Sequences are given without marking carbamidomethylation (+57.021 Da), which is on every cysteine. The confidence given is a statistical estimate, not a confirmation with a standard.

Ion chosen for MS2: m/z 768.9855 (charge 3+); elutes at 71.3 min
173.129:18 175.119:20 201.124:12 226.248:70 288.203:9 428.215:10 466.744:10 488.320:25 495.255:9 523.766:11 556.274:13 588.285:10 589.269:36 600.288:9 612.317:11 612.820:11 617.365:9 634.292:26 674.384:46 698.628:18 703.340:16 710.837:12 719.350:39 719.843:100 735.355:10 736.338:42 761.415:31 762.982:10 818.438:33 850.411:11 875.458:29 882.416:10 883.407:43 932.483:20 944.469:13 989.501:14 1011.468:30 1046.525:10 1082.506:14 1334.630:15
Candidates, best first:
1) ISGDGGFGS[Phospho]DDGGGGGGGGSGESILR (confidence 95%)
Monoisotopic mass: 2303.9292 Da; Precursor error: +2.4 ppm; Intensity explained: 37%; Bonds covered: 12 of 25; Precursor neutral mass: 2303.935 Da
Fragment annotation: a2 = 173.129; y1 = 175.119; b2 = 201.124; y2 = 288.203; y10(2+) = 466.744; y4 = 488.320; y11(2+) = 495.255; y12(2+) = 523.766; y15-18(2+) = 600.288; y5 = 617.365; y6 = 674.384; y7 = 761.415; precursor-18(3+) = 762.982; y8 = 818.438; y9 = 875.458; y10 = 932.483; y11 = 989.501; y12 = 1046.525

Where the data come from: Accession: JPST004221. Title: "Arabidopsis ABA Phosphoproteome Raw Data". The specimen is from Arabidopsis thaliana. Experimental condition: strain: Col-0; genotype: wild type; material: root; treatment: abscisic acid (ABA); dose: 50 µM; time: 0 min; extract: phosphopeptide enrichment (HAMMOC). Peptides were generated by digestion with trypsin. Fragmentation: HCD; instrument: Q Exactive.